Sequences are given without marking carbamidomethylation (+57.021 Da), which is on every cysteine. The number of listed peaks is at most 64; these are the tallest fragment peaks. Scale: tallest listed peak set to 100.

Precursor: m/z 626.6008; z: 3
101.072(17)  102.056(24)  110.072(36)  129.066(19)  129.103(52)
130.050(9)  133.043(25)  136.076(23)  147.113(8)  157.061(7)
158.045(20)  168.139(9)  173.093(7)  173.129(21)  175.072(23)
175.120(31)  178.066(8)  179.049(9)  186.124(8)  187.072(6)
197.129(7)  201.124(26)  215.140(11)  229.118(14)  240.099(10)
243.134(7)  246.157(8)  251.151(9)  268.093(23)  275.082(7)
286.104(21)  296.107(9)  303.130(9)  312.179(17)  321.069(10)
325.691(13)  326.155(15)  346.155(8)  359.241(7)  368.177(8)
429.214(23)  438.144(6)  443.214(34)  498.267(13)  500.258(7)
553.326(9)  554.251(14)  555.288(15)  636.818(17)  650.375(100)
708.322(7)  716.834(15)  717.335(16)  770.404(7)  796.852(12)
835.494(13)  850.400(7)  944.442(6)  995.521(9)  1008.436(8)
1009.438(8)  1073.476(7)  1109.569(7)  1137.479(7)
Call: [+27.9949]-EQCCYNCGKPGHLAR
Probability: 0.85
Alternative assignments: something unlisted (prob. 0.15)
Modifications: formylation on the N-terminus
Molecular formula: C75H116N26O25S3
Precursor mass error: +2.1 ppm
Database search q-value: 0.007
Protein: CCHC-type zinc finger nucleic acid binding protein (CNBP, P62633)
Protein's organism: Homo sapiens
Neutral mass: 1876.781 Da
Matched peaks: immonium Q at 101.072 | immonium E at 102.056 | immonium H at 110.072 | a1 at 130.050 | immonium C(cam) at 133.043 | immonium Y at 136.076 | b1 at 158.045 | y1 at 175.120 | internal GK at 186.124 | y2 at 246.157 | internal HL at 251.151 | b2-H2O at 268.093 | internal NC at 275.082 | b2 at 286.104 | internal CC at 321.069 | y6++ at 325.691 | internal CGK at 346.155 | y3 at 359.241 | internal CYN at 438.144 | y9++ at 498.267 | y5 at 553.326 | y10++ at 555.288 | y11++ at 636.818 | y6 at 650.375 | y12-NH3++ at 708.322 | y12++ at 716.834 | y12++ isotope at 717.335 | y13++ at 796.852 | y8 at 835.494 | y9 at 995.521 | y10 at 1109.569

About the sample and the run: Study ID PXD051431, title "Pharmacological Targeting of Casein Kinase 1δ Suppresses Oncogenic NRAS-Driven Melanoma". Source organism: Homo sapiens. Experimental condition: strain: SK-MEL-103; material: cells; treatment: bait: FLAG-S-NRAS Q61R; extract: tandem affinity purification (anti-FLAG then S-protein). Enzyme: trypsin. MS instrument: Q Exactive | fragmentation: HCD.